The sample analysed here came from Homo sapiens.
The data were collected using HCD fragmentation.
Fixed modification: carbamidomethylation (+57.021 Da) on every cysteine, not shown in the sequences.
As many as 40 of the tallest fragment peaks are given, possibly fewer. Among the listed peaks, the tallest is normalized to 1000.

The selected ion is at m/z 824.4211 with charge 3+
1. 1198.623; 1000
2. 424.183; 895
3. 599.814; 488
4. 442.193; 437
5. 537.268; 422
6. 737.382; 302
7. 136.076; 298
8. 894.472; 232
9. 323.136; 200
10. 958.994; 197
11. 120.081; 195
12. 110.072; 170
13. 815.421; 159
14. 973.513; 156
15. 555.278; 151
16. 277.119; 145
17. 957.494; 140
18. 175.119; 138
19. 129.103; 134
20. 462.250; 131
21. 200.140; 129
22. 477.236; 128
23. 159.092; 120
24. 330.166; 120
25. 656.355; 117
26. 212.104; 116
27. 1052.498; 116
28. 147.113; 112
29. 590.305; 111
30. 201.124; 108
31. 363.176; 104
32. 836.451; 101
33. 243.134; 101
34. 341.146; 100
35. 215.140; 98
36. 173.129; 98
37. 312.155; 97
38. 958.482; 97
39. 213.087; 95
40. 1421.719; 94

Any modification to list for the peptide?
Yes. Present: cyclisation to pyroglutamate on the N-terminus.

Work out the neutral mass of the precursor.
2470.241 Da, i.e. (m/z − 1.00728) × 3.

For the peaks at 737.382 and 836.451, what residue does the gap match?
The peaks are 99.069 apart, matching valine (V) with residue mass 99.068.

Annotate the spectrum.
110.072  imm(H)
120.081  imm(F)
129.103  y1-H2O
147.113  y1
173.129  internal-SL-CO
201.124  internal-SL
213.087  b2
215.140  internal-TL
243.134  internal-LE
277.119  internal-EF
312.155  internal-LES-H2O
323.136  b3-H2O
330.166  internal-LES
341.146  b3
363.176  internal-PQH
424.183  b4-H2O
442.193  b4
462.250  internal-PQHV
477.236  internal-SLEF
537.268  b5-H2O
555.278  b5
590.305  internal-PQHVGA
599.814  y11++
656.355  y12++
737.382  y7
836.451  y8
894.472  y16++
958.994  y17++
973.513  y9
1198.623  y11

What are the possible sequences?
[-17.0265]-QTQTLESLEFIPQHVGAFSVEK
Match probability: 99%

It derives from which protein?
Alsin (ALS2, Q96Q42), residues 1343 to 1364.

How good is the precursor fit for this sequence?
By calculation the m/z is 824.4199, which means an error of +1.4 ppm.

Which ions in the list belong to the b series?
b2, b3, b4 and b5.

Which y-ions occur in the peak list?
y1, y7, y8, y9, y11, y12, y16 and y17.